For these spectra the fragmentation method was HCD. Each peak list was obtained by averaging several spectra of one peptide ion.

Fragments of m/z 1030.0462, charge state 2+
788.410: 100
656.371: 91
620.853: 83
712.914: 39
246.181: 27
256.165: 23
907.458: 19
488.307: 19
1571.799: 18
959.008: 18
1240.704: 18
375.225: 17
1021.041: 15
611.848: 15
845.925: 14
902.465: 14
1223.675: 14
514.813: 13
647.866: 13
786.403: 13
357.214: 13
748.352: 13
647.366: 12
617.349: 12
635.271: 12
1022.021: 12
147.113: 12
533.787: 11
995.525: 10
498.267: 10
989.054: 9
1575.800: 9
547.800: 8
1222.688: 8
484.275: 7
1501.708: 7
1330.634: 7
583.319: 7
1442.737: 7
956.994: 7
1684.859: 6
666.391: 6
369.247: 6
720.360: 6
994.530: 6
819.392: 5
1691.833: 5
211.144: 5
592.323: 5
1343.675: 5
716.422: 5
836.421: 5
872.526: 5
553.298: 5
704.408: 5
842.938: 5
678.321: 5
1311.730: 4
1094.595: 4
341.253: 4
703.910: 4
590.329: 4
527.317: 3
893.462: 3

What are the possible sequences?
AALIDC[Trioxidation]LAPDRRVEIEVK, confident, 99%

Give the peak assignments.
y1 (147.113), y2 (246.181), b3 (256.165), a4 (341.253), y3-H2O (357.214), b4 (369.247), y3 (375.225), b5 (484.275), y4 (488.307), y10-H2O^2 (611.848), y5 (617.349), y10^2 (620.853), b6 (635.271), y11-H2O^2 (647.366), y11-NH3^2 (647.866), y11^2 (656.371), y12-H2O^2 (703.910), y12-NH3^2 (704.408), y12^2 (712.914), y6 (716.422), a7 (720.360), b7 (748.352), b14^2 (786.403), y13^2 (788.410), b8 (819.392), b15^2 (842.938), y14^2 (845.925), y7 (872.526), y15-H2O^2 (893.462), y15^2 (902.465), b16^2 (907.458), b17^2 (956.994), y16^2 (959.008), y17^2 (994.530), parent-H2O^2 (1021.041), y10-H2O (1222.688), y10-NH3 (1223.675), y10 (1240.704), y11 (1311.730), b12 (1343.675), b13 (1442.737), b14 (1571.799), y13 (1575.800), b15 (1684.859)

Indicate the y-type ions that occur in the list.
y1, y2, y3, y4, y5, y6, y7, y10, y11, y12, y13, y14, y15, y16 and y17.

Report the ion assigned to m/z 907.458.
The peak at m/z 907.458 is assigned to b16^2, which represents the first 16 residues (AALIDCLAPDRRVEIE), charge 2+.